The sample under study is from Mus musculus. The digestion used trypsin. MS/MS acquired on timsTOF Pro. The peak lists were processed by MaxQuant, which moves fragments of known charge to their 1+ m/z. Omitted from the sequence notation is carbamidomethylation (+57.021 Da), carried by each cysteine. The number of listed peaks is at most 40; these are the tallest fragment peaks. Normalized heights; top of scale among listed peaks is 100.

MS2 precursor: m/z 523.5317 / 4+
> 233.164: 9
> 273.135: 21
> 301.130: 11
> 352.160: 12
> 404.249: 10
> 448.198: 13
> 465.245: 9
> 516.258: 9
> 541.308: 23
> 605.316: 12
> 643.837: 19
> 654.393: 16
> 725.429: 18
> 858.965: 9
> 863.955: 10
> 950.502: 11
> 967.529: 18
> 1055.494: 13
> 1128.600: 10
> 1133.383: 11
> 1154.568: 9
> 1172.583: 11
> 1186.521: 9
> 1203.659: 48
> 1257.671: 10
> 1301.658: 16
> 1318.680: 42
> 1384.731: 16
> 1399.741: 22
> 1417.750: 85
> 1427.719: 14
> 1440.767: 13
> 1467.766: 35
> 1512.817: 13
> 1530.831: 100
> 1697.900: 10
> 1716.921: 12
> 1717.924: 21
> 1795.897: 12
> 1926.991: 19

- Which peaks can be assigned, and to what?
    233.164 a2
  273.135 NW-CO internal
  301.130 NW internal
  352.160 VDH internal
  404.249 y4
  448.198 FNW internal
  465.245 IVDH internal
  541.308 y5
  654.393 y6
  725.429 y7
  858.965 y15 2+
  950.502 y9-NH3
  967.529 y9
  1203.659 y11
  1301.658 y12-NH3
  1318.680 y12
  1399.741 y13-H2O
  1417.750 y13
  1512.817 y14-H2O
  1530.831 y14
  1716.921 y15
  1717.924 y15 M+1
  1926.991 b17-H2O

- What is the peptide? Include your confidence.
  LFNWIVDHVNQALHSAVK 0.99

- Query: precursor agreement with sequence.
  The calculated m/z is 523.5338, so the error is -4.0 ppm.

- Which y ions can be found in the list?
  y4, y5, y6, y7, y9, y11, y12, y13, y14 and y15.

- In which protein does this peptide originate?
  Unconventional myosin-Va (Myo5a, Q99104), residues 411 to 428.